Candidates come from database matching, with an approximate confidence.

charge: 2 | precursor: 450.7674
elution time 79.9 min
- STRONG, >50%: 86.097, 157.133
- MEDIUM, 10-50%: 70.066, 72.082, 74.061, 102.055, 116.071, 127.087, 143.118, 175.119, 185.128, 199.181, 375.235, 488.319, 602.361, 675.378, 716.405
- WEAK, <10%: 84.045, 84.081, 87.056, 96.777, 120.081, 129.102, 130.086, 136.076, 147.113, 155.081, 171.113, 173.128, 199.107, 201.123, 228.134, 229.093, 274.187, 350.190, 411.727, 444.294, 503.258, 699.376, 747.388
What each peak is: 175.119 -> y1, 274.187 -> y2, 375.235 -> y3, 488.319 -> y4, 602.361 -> y5, 716.405 -> y6, 185.128 -> b2, 699.376 -> y6-NH3, 350.190 -> y6-NH3++, 157.133 -> a2, 173.128 -> internal TV-CO, 201.123 -> internal TV, 228.134 -> internal LN, 229.093 -> internal NN, 72.082 -> imm. V, 74.061 -> imm. T, 86.097 -> imm. L/I, 87.056 -> imm. N
Proposed sequence: ALNNLTVR 99%
Formula: C38H69N13O12; Calculated mass: 899.5189 Da; Explained intensity: 68%; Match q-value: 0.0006; Precursor neutral mass: 899.520 Da; Peptide ends: one end was not made by the enzyme; Residues whose order the peaks leave open: A1-L2

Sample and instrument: Digestion was done with trypsin. Run on Q Exactive, fragmented with HCD.